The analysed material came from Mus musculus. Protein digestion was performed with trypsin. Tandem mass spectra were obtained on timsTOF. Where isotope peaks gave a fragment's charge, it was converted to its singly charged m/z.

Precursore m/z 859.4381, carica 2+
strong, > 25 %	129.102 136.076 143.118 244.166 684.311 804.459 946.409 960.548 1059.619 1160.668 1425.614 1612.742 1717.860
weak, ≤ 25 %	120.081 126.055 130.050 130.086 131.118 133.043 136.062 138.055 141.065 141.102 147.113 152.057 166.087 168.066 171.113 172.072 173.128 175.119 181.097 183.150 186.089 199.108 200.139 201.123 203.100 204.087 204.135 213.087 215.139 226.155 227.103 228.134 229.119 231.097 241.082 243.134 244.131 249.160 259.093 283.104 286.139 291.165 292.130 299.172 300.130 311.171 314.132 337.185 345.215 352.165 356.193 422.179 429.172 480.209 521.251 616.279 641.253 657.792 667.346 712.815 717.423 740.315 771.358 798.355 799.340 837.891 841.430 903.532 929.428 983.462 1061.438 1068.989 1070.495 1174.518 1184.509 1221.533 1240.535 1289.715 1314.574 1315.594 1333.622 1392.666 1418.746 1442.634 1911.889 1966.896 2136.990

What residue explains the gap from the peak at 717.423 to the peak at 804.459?
The spacing of 87.036 matches serine (S), whose residue mass is 87.032.

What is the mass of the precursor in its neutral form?
Computed: 1716.862 Da. Method: (m/z − 1.00728) × 2.

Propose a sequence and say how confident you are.
NGQEETVGVSSTQLIR [99%]

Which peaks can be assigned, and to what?
172.072 is b(2) | 175.119 is y(1) | 244.131 is int(GVS) | 283.104 is b(3)-NH3 | 300.130 is b(3) | 429.172 is b(4) | 641.253 is b(6)-H2O | 717.423 is y(6) | 740.315 is b(7)-H2O | 804.459 is y(7) | 903.532 is y(8) | 960.548 is y(9) | 1059.619 is y(10) | 1160.668 is y(11) | 1289.715 is y(12) | 1418.746 is y(13)